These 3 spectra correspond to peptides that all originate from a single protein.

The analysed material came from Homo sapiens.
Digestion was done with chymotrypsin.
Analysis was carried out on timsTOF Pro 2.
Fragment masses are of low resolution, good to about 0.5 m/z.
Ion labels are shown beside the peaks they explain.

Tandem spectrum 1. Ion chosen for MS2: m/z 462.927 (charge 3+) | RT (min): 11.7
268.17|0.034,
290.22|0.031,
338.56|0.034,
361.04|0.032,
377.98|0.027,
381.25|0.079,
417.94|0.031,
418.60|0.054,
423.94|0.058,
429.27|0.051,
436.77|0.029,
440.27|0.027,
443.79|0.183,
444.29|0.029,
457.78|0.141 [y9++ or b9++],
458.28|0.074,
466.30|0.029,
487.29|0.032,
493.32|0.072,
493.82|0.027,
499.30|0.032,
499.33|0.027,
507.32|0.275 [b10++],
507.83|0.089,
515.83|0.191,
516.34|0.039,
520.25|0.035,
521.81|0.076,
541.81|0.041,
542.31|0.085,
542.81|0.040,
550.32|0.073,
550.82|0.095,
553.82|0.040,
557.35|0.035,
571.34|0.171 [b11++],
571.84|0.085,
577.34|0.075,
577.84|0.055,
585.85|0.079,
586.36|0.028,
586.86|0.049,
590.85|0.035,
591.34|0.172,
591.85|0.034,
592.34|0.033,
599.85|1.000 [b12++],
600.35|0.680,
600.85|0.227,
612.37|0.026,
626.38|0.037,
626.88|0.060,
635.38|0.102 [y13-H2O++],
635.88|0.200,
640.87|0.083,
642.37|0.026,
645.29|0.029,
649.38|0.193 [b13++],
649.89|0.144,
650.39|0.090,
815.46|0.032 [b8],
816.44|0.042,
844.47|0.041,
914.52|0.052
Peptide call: VGSKTREGVVQGVA (98%)

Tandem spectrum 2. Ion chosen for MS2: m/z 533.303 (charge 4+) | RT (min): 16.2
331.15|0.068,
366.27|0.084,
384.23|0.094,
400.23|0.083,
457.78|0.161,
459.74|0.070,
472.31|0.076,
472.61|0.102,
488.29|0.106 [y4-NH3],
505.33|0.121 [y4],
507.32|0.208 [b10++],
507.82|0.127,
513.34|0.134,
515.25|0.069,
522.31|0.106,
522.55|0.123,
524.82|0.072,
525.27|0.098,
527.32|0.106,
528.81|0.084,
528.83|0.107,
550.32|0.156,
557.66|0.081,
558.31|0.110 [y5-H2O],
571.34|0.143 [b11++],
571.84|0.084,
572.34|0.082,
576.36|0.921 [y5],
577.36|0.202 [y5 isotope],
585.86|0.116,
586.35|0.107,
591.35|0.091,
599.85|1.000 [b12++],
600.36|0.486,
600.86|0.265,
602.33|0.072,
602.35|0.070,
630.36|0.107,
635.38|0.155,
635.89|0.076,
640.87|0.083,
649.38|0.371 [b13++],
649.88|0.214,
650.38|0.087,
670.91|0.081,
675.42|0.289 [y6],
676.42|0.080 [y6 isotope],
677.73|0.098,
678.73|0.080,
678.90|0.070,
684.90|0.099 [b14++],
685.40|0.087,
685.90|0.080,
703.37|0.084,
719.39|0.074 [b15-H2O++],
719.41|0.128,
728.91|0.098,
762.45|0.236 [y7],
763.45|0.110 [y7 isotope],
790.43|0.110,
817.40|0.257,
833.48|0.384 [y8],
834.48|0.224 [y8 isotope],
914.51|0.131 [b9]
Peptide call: VGSKTREGVVQGVASVAEKTK (99%)

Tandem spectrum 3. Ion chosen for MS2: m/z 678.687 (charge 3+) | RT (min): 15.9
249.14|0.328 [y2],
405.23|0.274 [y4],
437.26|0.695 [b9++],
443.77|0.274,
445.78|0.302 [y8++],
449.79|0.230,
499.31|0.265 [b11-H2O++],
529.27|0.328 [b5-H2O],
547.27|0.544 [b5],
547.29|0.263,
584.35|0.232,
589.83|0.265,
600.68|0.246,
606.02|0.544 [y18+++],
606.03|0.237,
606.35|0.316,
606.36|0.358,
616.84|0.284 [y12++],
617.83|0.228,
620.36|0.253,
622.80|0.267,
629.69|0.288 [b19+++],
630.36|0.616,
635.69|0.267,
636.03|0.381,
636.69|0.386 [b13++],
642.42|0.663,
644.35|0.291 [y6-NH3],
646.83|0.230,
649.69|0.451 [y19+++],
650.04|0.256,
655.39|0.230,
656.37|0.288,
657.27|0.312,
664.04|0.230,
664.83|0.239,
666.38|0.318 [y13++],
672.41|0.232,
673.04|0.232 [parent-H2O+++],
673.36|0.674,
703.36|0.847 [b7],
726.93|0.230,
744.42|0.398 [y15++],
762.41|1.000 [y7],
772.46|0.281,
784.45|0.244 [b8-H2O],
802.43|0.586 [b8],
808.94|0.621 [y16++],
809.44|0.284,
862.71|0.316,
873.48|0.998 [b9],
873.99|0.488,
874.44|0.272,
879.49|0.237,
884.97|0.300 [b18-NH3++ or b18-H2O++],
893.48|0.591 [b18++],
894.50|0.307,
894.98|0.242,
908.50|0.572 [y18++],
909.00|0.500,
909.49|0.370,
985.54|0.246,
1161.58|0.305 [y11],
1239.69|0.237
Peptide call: SMAKEGVVAAAEKTKQGVTE (99%)

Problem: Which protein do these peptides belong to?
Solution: Beta-synuclein (SNCB, Q16143).

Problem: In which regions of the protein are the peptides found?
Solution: SMAKEGVVAAAEKTKQGVTE (9-28), VGSKTREGVVQGVA (40-53), VGSKTREGVVQGVASVAEKTK (40-60).

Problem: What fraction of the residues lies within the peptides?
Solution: They cover 41 of 134 residues (31%).